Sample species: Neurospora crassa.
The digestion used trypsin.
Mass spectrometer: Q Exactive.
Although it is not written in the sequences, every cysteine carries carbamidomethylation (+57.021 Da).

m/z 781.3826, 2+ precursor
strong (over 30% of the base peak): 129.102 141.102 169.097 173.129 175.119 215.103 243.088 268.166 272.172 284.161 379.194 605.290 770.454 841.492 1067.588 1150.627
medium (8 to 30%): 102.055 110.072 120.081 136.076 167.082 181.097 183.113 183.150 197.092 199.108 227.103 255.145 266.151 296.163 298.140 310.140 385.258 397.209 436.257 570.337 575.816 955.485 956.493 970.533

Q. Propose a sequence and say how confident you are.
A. [Acetyl]-ATVT[Phospho]PEASLNALPR
Reliability: 99%

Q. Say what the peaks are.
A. imm E at 102.055, y1+ at 175.119, b2-H2O+ at 197.092, internal-PE-CO at 199.108, b2+ at 215.103, internal-PE at 227.103, y2-NH3+ at 255.145, y2+ at 272.172, b3-H2O+ at 296.163, internal-PEA at 298.140, y3+ at 385.258, b4-H3PO4+ at 397.209, y5+ at 570.337, y11-H3PO4++ at 575.816, y7+ at 770.454, y8+ at 841.492, y9+ at 970.533, y10+ at 1067.588, y11-H3PO4+ at 1150.627

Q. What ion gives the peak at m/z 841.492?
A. The peak at m/z 841.492 is assigned to y8+, which represents the last 8 residues (ASLNALPR), charge 1+.

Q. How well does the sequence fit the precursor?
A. We calculate m/z 781.3847, so the error is -2.7 ppm.

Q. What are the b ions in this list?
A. b2.